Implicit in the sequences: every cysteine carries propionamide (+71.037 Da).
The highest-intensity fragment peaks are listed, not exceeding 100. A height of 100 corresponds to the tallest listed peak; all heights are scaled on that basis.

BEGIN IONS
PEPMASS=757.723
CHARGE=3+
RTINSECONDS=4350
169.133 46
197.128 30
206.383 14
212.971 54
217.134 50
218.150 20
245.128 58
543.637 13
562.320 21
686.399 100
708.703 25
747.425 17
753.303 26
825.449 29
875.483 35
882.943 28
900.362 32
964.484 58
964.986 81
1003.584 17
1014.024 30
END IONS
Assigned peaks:
y_2+ +AK	218.150
y_6+	562.320
y_9+ +EAL	875.483
y_10+ +K	1003.584
y_14++	686.399
y_16++ +YD	825.449
y_17++ +D	882.943
y_18++ +Y	964.484
y_19++ +V	1014.024
y_20+++ +P	708.703
b_2+ +FP	245.128
b_7+	900.362
a_2+	217.134
internal PV-CO	169.133
internal PV	197.128
internal PVYDYD	753.303
y_18++ iso1	964.986
Candidate peptides:
1) FPVYDYDPASLKEALSASVAK - probable
Modified residues: none
Chemical formula: C105H159N23O33
Calculated mass: 2270.1471 Da
Cleavages seen: 10 of 20
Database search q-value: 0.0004
Protein: Secreted phosphoprotein 24 (SPP2, Q27967)
Organism: Bos taurus
Specificity: one end was not made by the enzyme
Order taken from the database: Y6-D7, P8-L11, E13-L15, S16-V19, A20-K21

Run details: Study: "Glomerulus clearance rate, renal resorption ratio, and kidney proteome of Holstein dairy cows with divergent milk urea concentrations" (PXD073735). The material is from Bos taurus. Sample details: strain: German Holstein; material: kidney cortex and medulla; medium: total mixed ration, 15% crude protein. Proteins were proteolysed with trypsin. The peptides were measured on Q Exactive HF.